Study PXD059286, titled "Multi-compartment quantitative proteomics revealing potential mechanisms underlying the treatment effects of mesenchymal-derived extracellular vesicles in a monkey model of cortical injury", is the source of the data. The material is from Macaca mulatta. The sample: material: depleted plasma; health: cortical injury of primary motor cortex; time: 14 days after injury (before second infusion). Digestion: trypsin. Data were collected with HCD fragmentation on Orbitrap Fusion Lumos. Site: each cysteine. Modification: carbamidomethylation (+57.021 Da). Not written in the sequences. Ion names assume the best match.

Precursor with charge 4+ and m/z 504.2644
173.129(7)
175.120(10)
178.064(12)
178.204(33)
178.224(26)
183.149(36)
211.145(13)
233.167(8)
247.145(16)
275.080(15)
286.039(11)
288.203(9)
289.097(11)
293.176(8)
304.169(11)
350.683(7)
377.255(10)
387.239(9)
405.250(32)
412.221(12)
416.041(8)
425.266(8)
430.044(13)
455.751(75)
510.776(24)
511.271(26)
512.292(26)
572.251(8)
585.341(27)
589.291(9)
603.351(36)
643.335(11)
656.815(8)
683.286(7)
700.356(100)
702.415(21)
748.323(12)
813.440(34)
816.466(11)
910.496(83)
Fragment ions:
175.12: y1 +R
288.20: y2 +L
425.27: y3 +H
512.29: y4 +S
643.34: y5 +M
700.36: y6 +G
350.68: y6^2
813.44: y7 +L
910.50: y8 +P
455.75: y8^2
304.17: y8^3
656.82: y11^2 +NCQ
405.25: b3 +KIY
603.35: b5 +PT
702.42: b6 +V
816.47: b7 +N
510.78: y9-18^2
511.27: y9-17^2
387.24: b3-18
585.34: b5-18
293.18: b5-18^2
377.26: a3
183.15: int PL-28
211.15: int PL
275.08: int NC
289.10: int CQ
412.22: int PTVN
572.25: int PTVNC
What it could be: {"KIYPTVNCQPLGMSHLR": "secure"}
Modified residues: only the fixed ones; Molecular formula: C88H144N26O24S2; Precursor error: -0.2 ppm; Backbone bonds with an ion: 12 of 16; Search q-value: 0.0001; Protein match: Kininogen 1 (KNG1, F6SG43); Taxon: Macaca mulatta; Precursor neutral mass: 2013.028 Da; Order taken from the database: K1-Y3, P4-T5, C8-Q9